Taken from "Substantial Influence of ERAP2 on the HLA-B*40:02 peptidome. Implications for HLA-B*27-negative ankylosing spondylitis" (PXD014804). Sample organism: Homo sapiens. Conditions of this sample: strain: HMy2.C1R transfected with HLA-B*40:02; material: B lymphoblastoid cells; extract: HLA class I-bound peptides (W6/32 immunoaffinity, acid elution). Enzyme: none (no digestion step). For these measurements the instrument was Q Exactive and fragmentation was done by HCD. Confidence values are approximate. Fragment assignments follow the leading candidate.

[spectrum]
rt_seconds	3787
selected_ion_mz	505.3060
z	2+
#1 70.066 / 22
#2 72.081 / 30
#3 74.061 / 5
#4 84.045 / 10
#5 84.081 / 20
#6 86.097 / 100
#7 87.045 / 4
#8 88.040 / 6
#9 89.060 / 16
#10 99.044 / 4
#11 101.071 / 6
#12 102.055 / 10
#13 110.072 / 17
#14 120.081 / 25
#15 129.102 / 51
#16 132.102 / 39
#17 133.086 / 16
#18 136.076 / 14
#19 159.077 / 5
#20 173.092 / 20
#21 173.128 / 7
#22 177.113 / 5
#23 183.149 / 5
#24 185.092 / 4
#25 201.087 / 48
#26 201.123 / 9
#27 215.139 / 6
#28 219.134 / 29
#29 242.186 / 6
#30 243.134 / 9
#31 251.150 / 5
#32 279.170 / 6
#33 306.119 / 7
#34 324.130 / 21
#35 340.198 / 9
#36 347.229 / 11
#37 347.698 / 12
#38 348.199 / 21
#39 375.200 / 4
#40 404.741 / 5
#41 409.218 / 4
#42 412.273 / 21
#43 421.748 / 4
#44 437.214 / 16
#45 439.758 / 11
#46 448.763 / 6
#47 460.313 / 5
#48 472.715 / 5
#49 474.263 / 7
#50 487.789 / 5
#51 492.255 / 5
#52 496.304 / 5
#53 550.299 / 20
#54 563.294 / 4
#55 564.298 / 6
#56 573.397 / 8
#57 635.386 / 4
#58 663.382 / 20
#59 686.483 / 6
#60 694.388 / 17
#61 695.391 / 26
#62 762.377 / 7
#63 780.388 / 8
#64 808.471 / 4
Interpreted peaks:
mz,ion
132.10,y_1 +L
219.13,y_2 +S
347.23,y_3 +K
460.31,y_4 +L
573.40,y_5 +L
686.48,y_6 +L
412.27,y_7++ +H
324.13,b_3 +GEH
437.21,b_4 +L
550.30,b_5 +L
663.38,b_6 +L
439.76,b_8++ +KS
201.12,y_2-H2O
306.12,b_3-H2O
159.08,a_2
409.22,a_4
635.39,a_6
496.30,parent-H2O++
84.05,imm(E-H2O)
84.08,imm(K-NH3)
86.10,imm(L/I)
102.06,imm(E)
110.07,imm(H)
Call: GEHLLLKSL (confidence 99%)
Modifications: none | Elemental formula: C46H80N12O13 | Calculated monoisotopic mass: 1008.5968 Da | Mass error: +0.7 ppm | Bonds covered: 7 of 8 | Protein's organism: Homo sapiens | Neutral mass: 1008.597 Da